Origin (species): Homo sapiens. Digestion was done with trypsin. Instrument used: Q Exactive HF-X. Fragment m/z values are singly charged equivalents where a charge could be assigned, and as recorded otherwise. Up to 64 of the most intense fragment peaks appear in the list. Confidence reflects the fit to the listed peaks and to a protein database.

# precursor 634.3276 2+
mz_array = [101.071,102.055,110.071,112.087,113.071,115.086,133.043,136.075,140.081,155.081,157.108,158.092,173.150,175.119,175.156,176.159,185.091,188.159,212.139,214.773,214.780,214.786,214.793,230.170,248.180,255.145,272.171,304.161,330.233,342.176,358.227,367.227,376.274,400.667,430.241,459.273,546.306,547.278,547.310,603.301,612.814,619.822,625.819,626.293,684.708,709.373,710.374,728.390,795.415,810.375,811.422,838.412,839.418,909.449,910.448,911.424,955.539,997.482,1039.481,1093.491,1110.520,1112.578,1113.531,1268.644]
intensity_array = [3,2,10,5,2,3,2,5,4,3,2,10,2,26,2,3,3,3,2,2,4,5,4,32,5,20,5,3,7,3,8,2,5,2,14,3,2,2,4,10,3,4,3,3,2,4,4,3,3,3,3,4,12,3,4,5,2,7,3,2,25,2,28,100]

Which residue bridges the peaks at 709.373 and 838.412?
They sit 129.039 apart, and that matches glutamate (E) (residue mass 129.043).

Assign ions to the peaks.
y1 +R 175.119, y2 +P 272.171, y4 +AS 430.241, b1 +(+229.16)-Q 358.227, b2 +T 459.273, b3 +S 546.306, b4 +Y 709.373, b5 +E 838.412, b6 +A 909.449, y1-H2O 157.108, y1-NH3 158.092, y2-NH3 255.145, y3-NH3 342.176, a1 330.233, parent-NH3^2 625.819, Q immonium 101.071, E immonium 102.055, R-NH3 immonium 112.087, Y immonium 136.075, tag ion 230.170

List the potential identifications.
(+229.16)-QTSYEASPR
Est. probability: 99%

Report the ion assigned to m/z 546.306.
That's b3 at m/z 546.306, in other words the first 3 residues (QTS), charge 1+.

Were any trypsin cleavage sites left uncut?
None were missed.

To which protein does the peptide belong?
E3 ubiquitin-protein ligase RNF169 (RNF169, Q8NCN4), residues 421 to 429.

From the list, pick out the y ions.
y1, y2 and y4.